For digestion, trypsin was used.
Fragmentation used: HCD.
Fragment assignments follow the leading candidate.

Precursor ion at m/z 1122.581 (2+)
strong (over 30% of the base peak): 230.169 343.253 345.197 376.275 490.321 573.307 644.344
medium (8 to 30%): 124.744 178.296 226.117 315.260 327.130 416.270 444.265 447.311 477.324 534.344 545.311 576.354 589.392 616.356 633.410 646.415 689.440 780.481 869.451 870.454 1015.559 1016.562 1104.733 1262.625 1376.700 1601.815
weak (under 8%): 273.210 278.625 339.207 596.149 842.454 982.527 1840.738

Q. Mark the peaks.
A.
- 226.12: internal PQ
- 230.17: whole tag
- 327.13: internal PND
- 345.20: b(1)
- 376.28: y(1)
- 416.27: a(2)
- 444.27: b(2)
- 447.31: y(2)
- 545.31: a(3)
- 573.31: b(3)
- 576.35: y(3)
- 644.34: b(4)
- 689.44: y(4)
- 869.45: b(6)
- 870.45: b(6) iso1
- 1015.56: y(7)
- 1016.56: y(7) iso1
- 1262.63: y(9)

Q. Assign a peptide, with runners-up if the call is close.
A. [TMT6plex]-DVEAPQISC[Carbamidomethyl]PNDIEAK[TMT6plex]
Probability correct: 0.99